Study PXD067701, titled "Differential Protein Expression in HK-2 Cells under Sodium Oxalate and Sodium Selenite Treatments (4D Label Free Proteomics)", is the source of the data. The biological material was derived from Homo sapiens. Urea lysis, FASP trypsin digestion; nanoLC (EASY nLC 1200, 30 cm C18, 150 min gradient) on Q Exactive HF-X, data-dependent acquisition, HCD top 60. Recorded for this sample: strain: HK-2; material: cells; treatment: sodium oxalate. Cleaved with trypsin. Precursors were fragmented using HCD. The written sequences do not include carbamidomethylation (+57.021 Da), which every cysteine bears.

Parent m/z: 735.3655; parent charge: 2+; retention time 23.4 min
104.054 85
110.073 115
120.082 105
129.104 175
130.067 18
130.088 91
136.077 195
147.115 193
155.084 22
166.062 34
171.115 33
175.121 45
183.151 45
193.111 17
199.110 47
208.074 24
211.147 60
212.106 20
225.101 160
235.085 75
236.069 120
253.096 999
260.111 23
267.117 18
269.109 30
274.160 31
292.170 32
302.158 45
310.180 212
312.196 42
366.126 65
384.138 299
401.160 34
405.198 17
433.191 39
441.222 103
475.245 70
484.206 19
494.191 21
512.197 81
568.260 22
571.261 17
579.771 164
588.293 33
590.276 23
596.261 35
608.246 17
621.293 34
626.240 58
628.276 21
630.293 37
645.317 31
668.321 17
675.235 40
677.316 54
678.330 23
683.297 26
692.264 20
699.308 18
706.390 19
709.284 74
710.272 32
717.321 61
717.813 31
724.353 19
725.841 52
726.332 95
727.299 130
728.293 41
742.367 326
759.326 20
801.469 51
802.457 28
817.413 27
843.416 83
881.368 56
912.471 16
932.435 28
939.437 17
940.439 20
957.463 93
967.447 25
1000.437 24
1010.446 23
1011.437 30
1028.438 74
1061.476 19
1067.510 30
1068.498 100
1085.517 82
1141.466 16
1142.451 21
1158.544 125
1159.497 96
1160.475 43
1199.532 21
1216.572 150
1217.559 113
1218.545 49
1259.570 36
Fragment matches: y1 (175.121) | y3 (475.245) | y4 (590.276) | y6 (817.413) | y7 (932.435) | y8 (1061.476) | y9 (1158.544) | y9^2 (579.771) | y10 (1259.570) | y10^2 (630.293) | b2 (211.147) | b3 (312.196) | y9-NH3^2 (571.261) | y10-H2O^2 (621.293) | a2 (183.151) | Imm-H (110.073) | Imm-Y (136.077)
Candidate: LPTPEDNLDHYR (0.90)
Chemical formula: C64H96N18O22
Monoisotopic mass: 1468.6947 Da
Error: +14.8 ppm
Explained intensity: 16%
Bond coverage: 8 of 11
Protein match: Dipeptidyl peptidase 4 (DPP4, P27487)
Residues: 673-684
Protein's organism: Homo sapiens
Measured neutral mass: 1468.716 Da
Specificity: one end was not made by the enzyme
Order not fixed by the main ion series: L1-P2, N7-L8, H10-Y11